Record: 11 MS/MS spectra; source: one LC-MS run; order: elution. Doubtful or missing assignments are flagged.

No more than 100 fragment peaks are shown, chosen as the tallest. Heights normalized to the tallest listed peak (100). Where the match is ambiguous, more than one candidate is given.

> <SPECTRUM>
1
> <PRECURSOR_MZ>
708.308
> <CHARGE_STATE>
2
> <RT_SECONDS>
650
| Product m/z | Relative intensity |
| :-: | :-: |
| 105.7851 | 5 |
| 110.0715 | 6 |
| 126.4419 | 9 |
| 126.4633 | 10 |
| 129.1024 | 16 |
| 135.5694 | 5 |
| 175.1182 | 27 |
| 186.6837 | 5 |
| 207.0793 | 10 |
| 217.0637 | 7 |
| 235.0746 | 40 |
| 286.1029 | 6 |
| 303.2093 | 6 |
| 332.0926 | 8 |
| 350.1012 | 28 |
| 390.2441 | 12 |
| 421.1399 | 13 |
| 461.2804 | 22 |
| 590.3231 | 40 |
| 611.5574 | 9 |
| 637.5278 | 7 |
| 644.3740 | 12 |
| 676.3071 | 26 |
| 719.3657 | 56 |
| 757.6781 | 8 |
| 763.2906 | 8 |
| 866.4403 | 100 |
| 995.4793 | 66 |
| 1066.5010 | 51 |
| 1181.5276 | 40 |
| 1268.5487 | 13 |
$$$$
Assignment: unassigned

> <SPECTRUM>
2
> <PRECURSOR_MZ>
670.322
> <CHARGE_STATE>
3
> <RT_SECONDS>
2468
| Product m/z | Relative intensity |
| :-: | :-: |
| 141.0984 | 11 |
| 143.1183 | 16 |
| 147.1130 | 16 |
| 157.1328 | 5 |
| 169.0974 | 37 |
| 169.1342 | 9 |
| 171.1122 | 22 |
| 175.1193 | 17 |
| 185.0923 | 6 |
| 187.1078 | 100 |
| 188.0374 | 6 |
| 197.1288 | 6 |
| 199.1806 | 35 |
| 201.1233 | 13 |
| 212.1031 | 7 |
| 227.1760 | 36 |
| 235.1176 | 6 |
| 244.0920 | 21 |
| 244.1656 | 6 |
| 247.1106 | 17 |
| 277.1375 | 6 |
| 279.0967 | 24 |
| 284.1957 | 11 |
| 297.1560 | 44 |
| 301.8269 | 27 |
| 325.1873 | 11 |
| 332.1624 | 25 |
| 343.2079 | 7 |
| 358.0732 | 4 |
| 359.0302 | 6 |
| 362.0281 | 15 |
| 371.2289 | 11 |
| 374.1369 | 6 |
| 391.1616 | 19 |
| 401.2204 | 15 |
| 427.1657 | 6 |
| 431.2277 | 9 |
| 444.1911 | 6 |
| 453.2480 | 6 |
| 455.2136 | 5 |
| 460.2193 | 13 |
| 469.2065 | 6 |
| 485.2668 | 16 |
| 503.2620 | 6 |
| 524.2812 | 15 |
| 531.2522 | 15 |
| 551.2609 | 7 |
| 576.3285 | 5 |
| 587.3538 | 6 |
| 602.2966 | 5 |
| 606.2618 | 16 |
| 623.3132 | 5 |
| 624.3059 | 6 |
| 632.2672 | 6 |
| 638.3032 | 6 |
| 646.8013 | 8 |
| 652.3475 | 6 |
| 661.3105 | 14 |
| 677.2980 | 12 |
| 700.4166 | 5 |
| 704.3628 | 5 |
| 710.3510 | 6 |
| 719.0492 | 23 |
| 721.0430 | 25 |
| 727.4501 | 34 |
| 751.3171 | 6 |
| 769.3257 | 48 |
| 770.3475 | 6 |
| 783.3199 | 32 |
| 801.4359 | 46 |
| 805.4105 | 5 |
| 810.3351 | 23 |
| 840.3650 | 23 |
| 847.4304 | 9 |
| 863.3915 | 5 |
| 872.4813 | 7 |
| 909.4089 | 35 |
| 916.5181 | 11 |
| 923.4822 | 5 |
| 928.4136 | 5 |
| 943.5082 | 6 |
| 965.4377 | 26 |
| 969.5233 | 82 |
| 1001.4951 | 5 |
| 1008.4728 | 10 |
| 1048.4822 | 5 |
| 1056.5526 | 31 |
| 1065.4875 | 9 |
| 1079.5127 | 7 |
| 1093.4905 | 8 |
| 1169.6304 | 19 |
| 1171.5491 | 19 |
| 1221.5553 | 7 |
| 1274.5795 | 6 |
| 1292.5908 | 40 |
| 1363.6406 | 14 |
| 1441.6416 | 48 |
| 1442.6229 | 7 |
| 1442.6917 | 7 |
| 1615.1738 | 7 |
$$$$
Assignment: none found

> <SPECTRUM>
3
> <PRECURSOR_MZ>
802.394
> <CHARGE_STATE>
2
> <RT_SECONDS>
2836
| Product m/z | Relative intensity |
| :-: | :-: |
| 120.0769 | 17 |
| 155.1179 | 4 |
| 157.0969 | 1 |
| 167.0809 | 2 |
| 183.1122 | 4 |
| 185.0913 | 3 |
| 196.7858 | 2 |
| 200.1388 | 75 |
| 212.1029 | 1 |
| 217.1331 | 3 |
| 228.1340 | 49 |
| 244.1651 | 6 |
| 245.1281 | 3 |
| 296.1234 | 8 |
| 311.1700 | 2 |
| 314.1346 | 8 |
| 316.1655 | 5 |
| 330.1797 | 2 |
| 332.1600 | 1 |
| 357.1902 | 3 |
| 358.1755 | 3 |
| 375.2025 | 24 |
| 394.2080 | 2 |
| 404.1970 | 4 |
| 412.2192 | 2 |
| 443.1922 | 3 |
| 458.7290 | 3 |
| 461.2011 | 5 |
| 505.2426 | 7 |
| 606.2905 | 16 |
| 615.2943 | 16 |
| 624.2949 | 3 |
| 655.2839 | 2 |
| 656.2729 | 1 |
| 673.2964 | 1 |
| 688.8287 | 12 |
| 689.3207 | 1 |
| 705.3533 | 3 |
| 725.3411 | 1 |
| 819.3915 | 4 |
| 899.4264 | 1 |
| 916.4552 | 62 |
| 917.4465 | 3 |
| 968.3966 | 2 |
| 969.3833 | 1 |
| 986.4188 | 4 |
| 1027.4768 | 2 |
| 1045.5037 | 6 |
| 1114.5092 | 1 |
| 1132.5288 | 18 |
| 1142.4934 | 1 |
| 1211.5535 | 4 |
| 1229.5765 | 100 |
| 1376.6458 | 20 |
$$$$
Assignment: unassigned

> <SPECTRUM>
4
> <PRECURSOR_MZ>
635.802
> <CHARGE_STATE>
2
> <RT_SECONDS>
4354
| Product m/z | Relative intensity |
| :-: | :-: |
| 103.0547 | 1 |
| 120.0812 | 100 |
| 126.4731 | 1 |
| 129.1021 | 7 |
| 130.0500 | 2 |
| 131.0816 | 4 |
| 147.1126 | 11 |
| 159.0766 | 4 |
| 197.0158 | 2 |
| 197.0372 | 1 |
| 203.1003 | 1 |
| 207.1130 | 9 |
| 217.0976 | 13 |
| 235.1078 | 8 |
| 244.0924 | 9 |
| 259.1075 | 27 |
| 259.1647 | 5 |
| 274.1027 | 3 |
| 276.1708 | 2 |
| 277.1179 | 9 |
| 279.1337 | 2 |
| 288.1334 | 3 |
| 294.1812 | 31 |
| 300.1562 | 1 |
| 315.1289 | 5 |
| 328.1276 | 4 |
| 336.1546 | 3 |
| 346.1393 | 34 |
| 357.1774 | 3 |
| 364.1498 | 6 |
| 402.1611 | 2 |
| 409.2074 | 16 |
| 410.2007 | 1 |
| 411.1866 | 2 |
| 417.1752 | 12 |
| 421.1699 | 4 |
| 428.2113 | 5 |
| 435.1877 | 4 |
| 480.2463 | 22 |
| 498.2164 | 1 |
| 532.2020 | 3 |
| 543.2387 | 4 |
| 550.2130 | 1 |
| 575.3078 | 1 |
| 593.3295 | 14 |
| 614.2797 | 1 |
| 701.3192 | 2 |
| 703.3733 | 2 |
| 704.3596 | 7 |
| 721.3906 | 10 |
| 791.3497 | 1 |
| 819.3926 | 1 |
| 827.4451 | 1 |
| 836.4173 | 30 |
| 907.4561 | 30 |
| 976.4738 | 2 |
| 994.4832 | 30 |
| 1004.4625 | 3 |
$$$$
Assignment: none found

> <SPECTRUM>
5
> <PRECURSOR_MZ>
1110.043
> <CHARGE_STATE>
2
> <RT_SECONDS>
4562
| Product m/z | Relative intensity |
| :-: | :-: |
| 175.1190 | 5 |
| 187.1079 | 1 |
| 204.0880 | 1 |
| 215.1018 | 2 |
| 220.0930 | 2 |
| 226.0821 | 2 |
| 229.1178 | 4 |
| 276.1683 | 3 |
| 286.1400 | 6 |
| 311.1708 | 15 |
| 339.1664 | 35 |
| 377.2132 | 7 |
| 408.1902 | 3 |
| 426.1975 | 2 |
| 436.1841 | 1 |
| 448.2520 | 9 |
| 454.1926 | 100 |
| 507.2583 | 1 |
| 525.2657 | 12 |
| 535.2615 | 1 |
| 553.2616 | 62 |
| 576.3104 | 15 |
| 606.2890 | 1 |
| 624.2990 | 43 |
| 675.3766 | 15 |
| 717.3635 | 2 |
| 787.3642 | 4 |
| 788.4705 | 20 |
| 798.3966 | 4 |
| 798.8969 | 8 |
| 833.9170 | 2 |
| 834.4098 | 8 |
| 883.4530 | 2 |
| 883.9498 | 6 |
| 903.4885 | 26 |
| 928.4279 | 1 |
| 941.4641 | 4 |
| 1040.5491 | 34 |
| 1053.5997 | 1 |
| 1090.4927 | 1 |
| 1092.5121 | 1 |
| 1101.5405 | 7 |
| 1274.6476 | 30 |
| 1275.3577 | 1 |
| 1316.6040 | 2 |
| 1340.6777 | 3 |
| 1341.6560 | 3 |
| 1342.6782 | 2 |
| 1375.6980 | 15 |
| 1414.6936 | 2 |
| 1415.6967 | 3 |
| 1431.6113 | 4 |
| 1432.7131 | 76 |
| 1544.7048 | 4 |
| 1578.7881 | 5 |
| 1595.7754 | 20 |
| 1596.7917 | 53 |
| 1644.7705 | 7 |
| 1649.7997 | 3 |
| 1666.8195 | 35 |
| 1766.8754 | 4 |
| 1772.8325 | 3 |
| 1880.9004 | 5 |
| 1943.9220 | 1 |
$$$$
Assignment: no reliable match

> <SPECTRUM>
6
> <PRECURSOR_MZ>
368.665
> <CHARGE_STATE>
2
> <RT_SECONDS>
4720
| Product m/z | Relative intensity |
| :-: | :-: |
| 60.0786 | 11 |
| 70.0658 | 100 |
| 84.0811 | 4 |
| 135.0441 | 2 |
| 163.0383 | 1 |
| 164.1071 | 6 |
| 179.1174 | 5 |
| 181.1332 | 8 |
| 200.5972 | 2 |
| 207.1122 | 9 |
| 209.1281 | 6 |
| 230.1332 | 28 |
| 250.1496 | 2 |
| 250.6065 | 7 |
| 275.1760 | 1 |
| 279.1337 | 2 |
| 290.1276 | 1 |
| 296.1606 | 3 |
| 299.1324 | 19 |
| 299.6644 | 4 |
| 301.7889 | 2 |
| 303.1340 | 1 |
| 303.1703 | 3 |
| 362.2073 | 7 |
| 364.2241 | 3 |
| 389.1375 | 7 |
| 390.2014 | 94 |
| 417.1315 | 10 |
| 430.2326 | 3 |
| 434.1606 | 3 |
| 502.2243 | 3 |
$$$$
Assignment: unknown

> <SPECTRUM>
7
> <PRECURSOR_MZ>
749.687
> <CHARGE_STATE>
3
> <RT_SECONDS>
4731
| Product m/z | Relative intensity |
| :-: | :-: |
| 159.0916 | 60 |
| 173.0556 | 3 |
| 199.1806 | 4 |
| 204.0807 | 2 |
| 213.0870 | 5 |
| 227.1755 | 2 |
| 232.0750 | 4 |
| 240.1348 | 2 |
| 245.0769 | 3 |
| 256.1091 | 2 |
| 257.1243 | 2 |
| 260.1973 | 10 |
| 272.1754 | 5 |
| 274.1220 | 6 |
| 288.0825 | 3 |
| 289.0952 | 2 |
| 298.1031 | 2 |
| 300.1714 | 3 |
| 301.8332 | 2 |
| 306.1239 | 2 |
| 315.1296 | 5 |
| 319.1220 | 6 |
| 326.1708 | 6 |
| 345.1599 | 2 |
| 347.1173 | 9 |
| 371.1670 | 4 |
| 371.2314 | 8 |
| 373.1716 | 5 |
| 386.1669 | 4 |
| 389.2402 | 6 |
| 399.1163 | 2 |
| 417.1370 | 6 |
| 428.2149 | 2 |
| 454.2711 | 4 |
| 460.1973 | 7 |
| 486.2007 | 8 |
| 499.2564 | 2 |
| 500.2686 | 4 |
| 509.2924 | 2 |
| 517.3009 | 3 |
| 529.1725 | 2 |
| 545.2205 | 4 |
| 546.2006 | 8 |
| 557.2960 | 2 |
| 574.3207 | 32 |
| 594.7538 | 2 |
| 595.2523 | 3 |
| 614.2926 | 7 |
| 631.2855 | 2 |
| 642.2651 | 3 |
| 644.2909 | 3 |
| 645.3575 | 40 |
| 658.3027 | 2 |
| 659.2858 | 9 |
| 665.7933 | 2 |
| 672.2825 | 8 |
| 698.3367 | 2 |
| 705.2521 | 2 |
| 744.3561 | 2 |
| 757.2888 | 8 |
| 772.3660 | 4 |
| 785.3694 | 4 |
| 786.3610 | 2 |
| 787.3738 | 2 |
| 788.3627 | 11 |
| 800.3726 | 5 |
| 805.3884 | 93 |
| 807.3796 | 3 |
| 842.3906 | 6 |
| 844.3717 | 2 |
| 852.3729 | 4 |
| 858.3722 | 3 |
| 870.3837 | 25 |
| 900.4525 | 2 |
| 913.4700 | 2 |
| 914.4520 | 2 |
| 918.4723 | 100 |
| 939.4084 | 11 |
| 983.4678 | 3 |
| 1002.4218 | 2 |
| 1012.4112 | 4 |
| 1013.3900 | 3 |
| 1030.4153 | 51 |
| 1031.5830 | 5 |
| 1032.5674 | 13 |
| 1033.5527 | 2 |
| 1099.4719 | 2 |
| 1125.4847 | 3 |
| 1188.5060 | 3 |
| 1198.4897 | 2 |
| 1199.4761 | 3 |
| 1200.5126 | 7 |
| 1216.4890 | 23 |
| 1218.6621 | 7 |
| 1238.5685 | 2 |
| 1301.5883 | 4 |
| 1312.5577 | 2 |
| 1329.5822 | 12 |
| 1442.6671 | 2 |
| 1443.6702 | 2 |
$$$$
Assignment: no reliable match

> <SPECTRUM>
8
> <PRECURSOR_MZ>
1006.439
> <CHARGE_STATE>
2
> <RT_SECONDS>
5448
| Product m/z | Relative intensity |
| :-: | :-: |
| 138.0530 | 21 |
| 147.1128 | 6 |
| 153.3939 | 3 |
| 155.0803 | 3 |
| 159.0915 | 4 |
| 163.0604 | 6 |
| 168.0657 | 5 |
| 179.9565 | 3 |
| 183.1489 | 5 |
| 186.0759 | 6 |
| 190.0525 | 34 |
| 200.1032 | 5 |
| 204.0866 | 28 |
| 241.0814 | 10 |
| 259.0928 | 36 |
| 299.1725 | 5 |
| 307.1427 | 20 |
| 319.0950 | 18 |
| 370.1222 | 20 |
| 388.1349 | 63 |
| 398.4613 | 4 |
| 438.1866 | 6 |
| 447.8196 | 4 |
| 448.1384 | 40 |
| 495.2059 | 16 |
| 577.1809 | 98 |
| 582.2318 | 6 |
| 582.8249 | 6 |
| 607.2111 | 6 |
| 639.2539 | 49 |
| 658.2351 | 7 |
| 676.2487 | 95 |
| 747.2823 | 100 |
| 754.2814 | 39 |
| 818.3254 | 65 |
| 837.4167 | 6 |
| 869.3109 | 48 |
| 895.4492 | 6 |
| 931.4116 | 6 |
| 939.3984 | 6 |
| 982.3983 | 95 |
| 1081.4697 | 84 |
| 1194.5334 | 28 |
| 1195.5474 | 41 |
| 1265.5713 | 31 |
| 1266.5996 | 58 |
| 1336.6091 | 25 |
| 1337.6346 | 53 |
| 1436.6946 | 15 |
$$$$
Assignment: no confident match

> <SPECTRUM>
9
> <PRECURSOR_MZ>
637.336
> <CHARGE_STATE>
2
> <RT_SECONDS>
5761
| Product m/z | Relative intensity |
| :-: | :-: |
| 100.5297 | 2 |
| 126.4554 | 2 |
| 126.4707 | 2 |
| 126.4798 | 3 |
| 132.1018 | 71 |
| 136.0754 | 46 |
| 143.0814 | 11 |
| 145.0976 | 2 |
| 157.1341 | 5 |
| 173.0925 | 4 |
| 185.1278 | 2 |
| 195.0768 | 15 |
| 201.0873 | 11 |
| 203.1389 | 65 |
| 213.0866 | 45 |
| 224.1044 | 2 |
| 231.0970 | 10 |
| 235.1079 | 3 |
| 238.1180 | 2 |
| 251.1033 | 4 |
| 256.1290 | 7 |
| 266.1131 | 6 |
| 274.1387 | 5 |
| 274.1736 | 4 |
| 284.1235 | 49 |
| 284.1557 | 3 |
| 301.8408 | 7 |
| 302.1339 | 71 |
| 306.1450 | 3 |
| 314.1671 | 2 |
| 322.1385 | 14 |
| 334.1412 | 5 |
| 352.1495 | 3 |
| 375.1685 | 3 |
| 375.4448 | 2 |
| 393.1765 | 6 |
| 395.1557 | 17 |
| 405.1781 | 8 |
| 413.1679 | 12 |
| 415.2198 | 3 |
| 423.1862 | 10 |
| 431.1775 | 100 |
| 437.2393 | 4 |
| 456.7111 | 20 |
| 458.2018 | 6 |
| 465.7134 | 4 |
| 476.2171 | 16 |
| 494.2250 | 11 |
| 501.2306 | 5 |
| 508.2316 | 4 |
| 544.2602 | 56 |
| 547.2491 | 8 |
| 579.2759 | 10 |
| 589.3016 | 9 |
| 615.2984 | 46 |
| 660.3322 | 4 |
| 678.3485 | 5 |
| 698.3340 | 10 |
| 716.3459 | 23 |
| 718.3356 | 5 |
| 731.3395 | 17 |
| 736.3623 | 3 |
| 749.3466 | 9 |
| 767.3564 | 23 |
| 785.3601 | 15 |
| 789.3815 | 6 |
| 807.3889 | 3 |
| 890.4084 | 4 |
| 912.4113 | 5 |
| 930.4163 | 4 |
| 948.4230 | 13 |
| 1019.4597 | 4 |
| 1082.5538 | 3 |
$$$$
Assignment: no peptide assigned

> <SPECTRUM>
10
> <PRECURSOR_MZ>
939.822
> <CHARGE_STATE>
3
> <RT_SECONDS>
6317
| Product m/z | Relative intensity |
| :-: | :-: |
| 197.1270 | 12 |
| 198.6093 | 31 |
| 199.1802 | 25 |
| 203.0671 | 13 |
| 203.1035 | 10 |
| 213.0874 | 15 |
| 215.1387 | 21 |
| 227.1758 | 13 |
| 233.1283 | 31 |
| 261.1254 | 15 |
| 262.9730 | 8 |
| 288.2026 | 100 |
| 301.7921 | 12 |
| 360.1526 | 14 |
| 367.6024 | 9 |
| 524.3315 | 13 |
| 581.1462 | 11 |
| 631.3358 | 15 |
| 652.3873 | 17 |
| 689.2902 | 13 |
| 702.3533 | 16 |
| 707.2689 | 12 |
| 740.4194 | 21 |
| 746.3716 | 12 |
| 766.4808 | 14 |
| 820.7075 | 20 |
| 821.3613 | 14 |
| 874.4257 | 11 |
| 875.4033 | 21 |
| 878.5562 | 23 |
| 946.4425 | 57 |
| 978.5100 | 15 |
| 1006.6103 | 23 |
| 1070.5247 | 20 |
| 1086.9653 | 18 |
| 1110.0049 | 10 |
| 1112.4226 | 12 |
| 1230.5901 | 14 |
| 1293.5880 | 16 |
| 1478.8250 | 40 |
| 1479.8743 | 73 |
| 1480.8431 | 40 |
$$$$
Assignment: not identified

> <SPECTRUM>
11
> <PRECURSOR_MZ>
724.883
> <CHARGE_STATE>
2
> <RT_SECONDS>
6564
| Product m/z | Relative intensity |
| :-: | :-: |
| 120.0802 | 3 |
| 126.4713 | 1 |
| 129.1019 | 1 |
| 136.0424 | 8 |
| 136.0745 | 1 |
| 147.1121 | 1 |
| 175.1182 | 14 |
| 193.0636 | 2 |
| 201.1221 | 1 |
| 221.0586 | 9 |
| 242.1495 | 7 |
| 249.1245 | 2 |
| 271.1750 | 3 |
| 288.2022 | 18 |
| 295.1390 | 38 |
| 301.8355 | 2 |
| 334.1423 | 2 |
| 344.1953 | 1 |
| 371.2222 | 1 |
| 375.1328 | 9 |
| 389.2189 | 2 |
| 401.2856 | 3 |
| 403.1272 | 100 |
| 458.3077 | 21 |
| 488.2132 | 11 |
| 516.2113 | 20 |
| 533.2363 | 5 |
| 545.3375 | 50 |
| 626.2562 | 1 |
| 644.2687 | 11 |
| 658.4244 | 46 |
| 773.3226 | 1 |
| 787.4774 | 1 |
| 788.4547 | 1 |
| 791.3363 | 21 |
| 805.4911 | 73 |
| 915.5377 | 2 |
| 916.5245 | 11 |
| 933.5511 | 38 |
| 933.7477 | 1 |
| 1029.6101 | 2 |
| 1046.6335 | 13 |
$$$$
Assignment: unknown

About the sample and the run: The sample comes from Sordaria macrospora. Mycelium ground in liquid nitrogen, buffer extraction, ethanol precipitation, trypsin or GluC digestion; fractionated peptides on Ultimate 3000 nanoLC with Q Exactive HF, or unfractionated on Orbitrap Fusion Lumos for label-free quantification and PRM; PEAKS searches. The proteins were cleaved with trypsin.